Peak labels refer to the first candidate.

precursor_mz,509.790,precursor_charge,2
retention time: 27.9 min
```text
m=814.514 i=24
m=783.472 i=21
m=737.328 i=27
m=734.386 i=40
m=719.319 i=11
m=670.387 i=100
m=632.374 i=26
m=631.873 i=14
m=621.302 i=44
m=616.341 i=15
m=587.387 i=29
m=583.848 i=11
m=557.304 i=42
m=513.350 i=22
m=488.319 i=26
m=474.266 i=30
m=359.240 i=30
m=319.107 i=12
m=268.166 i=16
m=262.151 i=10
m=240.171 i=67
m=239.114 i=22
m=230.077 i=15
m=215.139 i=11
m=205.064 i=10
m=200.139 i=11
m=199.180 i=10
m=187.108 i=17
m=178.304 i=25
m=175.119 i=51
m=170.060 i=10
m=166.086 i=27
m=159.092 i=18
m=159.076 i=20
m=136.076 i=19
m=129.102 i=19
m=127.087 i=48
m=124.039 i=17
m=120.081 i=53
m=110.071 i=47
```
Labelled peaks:
175.119 → y(1)
262.151 → y(2)
488.319 → y(4)
587.387 → y(5)
814.514 → y(7)
205.064 → b(2)
319.107 → b(3)
Best candidate: GM[+15.9949]NLVLISR [50%]; GM[+15.9949]NIVLISR [50%]
I/L variants: identical fragment masses.
Precursor neutral mass: 1017.565 Da

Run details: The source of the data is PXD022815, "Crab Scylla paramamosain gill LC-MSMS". In terms of species, the sample is from Scylla paramamosain. Digestion of the proteins employed trypsin. Spectra were recorded on Orbitrap Fusion Lumos using HCD fragmentation.